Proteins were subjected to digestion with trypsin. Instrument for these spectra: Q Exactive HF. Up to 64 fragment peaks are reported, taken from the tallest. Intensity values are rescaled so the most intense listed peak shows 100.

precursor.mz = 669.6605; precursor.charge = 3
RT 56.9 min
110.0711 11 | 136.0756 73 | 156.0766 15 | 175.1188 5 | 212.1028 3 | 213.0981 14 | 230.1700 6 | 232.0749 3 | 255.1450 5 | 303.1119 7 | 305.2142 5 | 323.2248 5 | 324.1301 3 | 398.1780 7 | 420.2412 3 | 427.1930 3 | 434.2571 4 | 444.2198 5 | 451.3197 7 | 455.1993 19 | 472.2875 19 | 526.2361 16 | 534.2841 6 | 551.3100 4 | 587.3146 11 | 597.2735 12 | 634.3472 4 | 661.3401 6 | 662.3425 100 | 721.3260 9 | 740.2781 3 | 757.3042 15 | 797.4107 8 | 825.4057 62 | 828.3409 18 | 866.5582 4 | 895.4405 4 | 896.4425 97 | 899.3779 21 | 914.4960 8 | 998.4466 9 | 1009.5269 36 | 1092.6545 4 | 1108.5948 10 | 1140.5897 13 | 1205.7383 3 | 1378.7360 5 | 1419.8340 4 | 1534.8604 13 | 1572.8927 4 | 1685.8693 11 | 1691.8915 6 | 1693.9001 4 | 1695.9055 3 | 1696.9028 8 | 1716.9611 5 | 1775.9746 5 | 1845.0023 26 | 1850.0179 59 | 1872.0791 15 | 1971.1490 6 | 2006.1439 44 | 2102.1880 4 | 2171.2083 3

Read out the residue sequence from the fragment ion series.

Precursor: m/z 669.6605; charge: 3+; neutral mass: 2005.960 Da.

y ions in order from the C-terminus, measured from water plus a proton (19.018):
y1 156.0766: +137.0588 = H
y2 213.0981: +57.0215 = G
y4 398.1780: +185.0799 = a gap that could be A + N, or G + Q
y5 455.1993: +57.0213 = G
y6 526.2361: +71.0368 = A
y7 597.2735: +71.0374 = A
y8 757.3042: +160.0307 = C(+57.02)
y9 828.3409: +71.0367 = A
y10 899.3779: +71.0370 = A
y11 998.4466: +99.0687 = V
Last y ion to MH+: 1008.52 = unidentified residues

The b ladder begins at 1.007 (a proton) and is read from the N-terminus:
b1 420.2412: +419.2339 = D with the terminal +304.21
b(n) 534.2841: +114.0429 = possibly N, or G + G
b(n) 662.3425: +128.0584 = Q
b(n) 825.4057: +163.0632 = Y
b(n) 896.4425: +71.0368 = A
b(n) 1009.5269: +113.0844 = L/I
b(n) 1108.5948: +99.0679 = V

Putting the steps together: [+304.2071]-D[114.0429 Da]QYALVAAC[+57.0215]AAG[185.0799 Da]GH. This is not a full sequence. I and L are not distinguished.

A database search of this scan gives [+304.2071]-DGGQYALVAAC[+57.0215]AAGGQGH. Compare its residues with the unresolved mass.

Gap 114.0429 -> GG (114.043)
Gap 185.0799 -> GQ (185.080)
Total: 2005.960 Da calculated, 2005.960 Da from the precursor.

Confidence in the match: near certain, 99%
Annotation: 662.34: b4 | 896.44: b6 | 136.08: imm Y | 825.41: b5 | 1009.53: b7 | 899.38: y10 | 455.20: y5 | 828.34: y9 | 526.24: y6 | 757.30: y8 | 156.08: y1 | 213.10: y2 | 597.27: y7 | 110.07: imm H | 1108.59: b8 | 998.45: y11 | 797.41: a5 | 398.18: y4 | 303.11: int. AAC[+57.0215] | 534.28: b3 | 305.21: intact tag | 634.35: a4 | 232.07: int. AC[+57.0215] | 324.13: y3-NH3 | 740.28: y8-NH3 | 420.24: b1